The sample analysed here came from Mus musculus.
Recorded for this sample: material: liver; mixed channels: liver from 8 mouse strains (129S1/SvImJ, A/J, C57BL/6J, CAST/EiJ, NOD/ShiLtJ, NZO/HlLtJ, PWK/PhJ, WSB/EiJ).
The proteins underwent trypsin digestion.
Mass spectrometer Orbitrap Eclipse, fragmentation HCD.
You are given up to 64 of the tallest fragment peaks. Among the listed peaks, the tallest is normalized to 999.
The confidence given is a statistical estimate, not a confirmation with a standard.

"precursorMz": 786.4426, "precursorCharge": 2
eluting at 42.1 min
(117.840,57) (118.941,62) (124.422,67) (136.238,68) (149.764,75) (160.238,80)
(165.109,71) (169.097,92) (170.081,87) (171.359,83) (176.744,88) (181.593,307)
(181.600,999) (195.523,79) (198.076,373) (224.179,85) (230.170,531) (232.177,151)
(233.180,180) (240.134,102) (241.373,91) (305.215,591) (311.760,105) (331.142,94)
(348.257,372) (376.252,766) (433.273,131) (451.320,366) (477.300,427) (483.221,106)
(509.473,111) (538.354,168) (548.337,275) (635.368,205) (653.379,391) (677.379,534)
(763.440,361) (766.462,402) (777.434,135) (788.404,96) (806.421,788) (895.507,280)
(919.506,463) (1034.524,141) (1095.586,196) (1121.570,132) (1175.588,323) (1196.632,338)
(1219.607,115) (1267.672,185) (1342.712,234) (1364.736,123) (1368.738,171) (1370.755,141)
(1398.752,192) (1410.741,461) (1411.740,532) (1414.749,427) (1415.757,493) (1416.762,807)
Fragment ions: 451.320 y1 +K[TMTpro]; 538.354 y2 +S; 653.379 y3 +S[Formyl]; 766.462 y4 +I; 895.507 y5 +E; 1095.586 y7 +AE; 1196.632 y8 +T; 376.252 b1 +[TMTpro]-A; 477.300 b2 +T; 548.337 b3 +A; 677.379 b4 +E; 806.421 b5 +E; 919.506 b6 +I; 1034.524 b7 +S[Formyl]; 1121.570 b8 +S; 635.368 y3-18; 348.257 a1; 777.434 parent-18^2; 305.215 intact tag
Peptide: [TMTpro]-ATAEEIS[Formyl]SK[TMTpro], 90%
Modifications: a TMTpro tag on the N-terminus, formylation on S7 and a TMTpro tag on K9
Formula: C55[13C]14H116N12[15N]4O24
Calculated mass: 1570.8699 Da
Matched intensity: 44%
Cleavages seen: 8 of 8
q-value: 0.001
Source protein: 2,4-dienoyl-CoA reductase [(3E)-enoyl-CoA-producing], mitochondrial (Decr1, Q9CQ62)
Protein positions: 98-106
Precursor neutral mass: 1570.871 Da
Residues the ladder does not order: none